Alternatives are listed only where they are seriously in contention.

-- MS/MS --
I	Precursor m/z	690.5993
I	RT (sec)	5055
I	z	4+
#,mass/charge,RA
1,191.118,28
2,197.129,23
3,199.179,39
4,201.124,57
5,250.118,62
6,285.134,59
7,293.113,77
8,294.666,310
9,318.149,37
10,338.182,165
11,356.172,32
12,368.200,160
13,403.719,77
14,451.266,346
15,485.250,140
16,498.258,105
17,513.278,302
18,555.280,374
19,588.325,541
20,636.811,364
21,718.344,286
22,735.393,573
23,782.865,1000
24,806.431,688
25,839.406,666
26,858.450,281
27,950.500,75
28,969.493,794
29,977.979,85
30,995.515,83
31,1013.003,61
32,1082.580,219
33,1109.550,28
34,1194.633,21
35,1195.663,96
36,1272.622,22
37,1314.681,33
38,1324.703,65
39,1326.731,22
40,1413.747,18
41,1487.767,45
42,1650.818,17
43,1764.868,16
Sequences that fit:
1. ARAVDLMTHNYYELLYAFHIYR | confident, 99%
Modified residues: none; Calculated mass: 2758.3690 Da; Mass error: -0.3 ppm; Share of listed intensity explained: 94%; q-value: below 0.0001; Organism: Mus musculus
Interpreted peaks: {"y2": 338.182, "y3": 451.266, "y4": 588.325, "y4^2": 294.666, "y5": 735.393, "y5^2": 368.200, "y6": 806.431, "y6^2": 403.719, "y7": 969.493, "y7^2": 485.250, "y8": 1082.580, "y9": 1195.663, "y10": 1324.703, "y11": 1487.767, "y12": 1650.818, "y13": 1764.868, "b5": 513.278, "b8": 858.450, "b9": 995.515, "b9^2": 498.258, "b10": 1109.550, "b10^2": 555.280, "b11": 1272.622, "b11^2": 636.811, "b12^2": 718.344, "b13^2": 782.865, "b14^2": 839.406, "b17^2": 1013.003, "b4-NH3^2": 191.118, "int(FH)": 285.134, "int(YE)": 293.113, "int(AFH)": 356.172}

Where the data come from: This one is from Mus musculus. The peptides come from proteins digested with trypsin. How were the spectra acquired? On Q Exactive HF-X, using HCD.